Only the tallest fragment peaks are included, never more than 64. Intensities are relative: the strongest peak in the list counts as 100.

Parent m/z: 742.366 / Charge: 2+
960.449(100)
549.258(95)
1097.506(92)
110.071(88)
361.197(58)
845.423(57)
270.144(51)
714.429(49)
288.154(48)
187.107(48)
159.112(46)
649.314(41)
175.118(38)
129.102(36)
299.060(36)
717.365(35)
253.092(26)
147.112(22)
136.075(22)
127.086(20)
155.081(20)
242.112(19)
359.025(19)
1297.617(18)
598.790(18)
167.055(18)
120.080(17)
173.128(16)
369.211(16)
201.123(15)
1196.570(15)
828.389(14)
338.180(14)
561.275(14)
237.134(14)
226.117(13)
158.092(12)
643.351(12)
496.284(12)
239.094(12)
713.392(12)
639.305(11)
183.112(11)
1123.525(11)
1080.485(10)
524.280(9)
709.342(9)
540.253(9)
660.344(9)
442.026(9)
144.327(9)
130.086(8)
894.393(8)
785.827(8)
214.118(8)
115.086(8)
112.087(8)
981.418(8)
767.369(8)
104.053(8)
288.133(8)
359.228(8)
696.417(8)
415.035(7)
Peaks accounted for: 175.118 (y1+), 361.197 (y2+), 561.275 (y4+), 660.344 (y5+), 717.365 (y6+), 845.423 (y7+), 960.449 (y8+), 1097.506 (y9+), 549.258 (y9++), 1196.570 (y10+), 598.790 (y10++), 1297.617 (y11+), 649.314 (y11++), 187.107 (b2+), 288.154 (b3+), 524.280 (b5+), 639.305 (b6+), 767.369 (b7+), 1123.525 (b11+), 158.092 (y1-NH3+), 828.389 (y7-NH3+), 1080.485 (y9-NH3+), 540.253 (y9-H2O++), 270.144 (b3-H2O+), 369.211 (b4-H2O+), 159.112 (a2+), 496.284 (a5+), 173.128 (int(VT-CO)), 183.112 (int(VT-H2O)), 201.123 (int(VT)), 237.134 (int(VH)), 253.092 (int(HD)), 338.180 (int(TVH)), 110.071 (imm H), 112.087 (imm R-NH3)
Candidate peptides:
  SVTVHDQGVAEWR (confidence 99%)
Chemical formula: C64H98N20O21
Calculated monoisotopic mass: 1482.7215 Da
Explained intensity: 71%
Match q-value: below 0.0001
Source protein: E1 ubiquitin-activating enzyme (uba1, A0A671UQN0)
Species: Sparus aurata

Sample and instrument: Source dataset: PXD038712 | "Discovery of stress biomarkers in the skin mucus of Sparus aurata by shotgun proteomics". Organism(s): Sparus aurata. Conditions of this sample: material: skin mucus; treatment: hypoxia. Peptides were generated by digestion with trypsin. Source instrument: Q Exactive.